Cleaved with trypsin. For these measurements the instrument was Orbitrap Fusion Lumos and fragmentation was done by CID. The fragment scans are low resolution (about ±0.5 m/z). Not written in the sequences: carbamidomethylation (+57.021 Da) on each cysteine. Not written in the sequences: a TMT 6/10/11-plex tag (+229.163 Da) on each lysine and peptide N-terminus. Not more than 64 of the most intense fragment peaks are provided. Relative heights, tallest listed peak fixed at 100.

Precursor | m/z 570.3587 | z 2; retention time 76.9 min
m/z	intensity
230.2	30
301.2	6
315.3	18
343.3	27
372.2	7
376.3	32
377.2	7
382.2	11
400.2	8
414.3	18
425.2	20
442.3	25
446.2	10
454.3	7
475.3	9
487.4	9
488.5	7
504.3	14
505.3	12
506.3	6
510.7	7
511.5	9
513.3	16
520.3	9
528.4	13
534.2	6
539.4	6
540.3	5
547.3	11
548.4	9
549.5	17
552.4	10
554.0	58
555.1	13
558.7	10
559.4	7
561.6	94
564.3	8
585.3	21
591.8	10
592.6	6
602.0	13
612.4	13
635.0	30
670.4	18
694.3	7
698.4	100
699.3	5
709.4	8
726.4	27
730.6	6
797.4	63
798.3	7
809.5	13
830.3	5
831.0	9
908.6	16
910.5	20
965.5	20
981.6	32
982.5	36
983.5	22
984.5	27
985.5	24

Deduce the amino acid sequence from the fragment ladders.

For precursor m/z 570.3587 and charge 2+: neutral mass 1138.703 Da.

Starting from water plus a proton (19.018), the y series reads from the C-terminus:
y? 442.3: +423.3 = a gap, not read here
y? 612.4: +170.1 = a gap, perhaps A + V, or G + L/I
y? 726.4: +114.0 = N
y? 797.4: +71.0 = A
Final y -> MH+: 342.3 = L/I with the terminal +229.16

With a proton (1.007) as the starting point, the b ladder from the N-terminus reads:
b1 343.3: +342.3 = L/I with the terminal +229.16
b2 414.3: +71.0 = A
b3 528.4: +114.1 = N
b4 585.3: +56.9 = G
b5 698.4: +113.1 = L/I
b7 908.6: +210.2 = a gap, perhaps L/I + P
b8 965.5: +56.9 = G
Final b -> MH+ less water: 156.2 = R

Together the steps give LANGL[gap 210.2]GR, with each open stretch written as its mass. Each L may be isoleucine.

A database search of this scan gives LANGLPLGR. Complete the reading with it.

Gap 210.2 -> PL (210.137)
The whole peptide comes to 1138.703 Da, against 1138.703 measured.

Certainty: 0.99
Marked peaks: 315.3 -> a1, 343.3 -> b1, 414.3 -> b2, 425.2 -> y4-NH3, 442.3 -> y4, 528.4 -> b3, 561.6 -> parent-H2O++, 585.3 -> b4, 612.4 -> y6, 670.4 -> a5, 698.4 -> b5, 699.3 -> b5 iso1, 709.4 -> y7-NH3, 726.4 -> y7, 797.4 -> y8, 798.3 -> y8 iso1, 908.6 -> b7, 965.5 -> b8